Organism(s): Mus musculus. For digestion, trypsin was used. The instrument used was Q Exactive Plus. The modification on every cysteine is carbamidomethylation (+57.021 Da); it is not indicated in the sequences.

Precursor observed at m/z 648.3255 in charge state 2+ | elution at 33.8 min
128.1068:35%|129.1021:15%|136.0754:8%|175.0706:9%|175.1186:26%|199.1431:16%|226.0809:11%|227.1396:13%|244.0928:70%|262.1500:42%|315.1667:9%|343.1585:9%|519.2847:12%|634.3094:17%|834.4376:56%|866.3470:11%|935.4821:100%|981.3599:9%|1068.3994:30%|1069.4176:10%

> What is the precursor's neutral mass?
Result 1294.636 Da; calc: (m/z − 1.00728) × 2.

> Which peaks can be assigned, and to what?
y(1) +R = 175.1186, y(2) +S = 262.1500, y(4) +KE = 519.2847, y(5) +D = 634.3094, y(7) +SI = 834.4376, y(8) +T = 935.4821, b(2) +SS = 175.0706, b(3)-H2O = 244.0928, b(4)-H2O = 343.1585

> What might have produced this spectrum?
1. SSSVTSIDKESR	99%

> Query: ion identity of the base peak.
Identity of m/z 935.4821: y(8) - the last 8 residues (TSIDKESR), charge 1+.

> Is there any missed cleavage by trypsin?
It contains 1, located after K9.

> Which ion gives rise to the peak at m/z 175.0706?
Ion b(2) is the peak at m/z 175.0706: the first 2 residues (SS), charge 1+.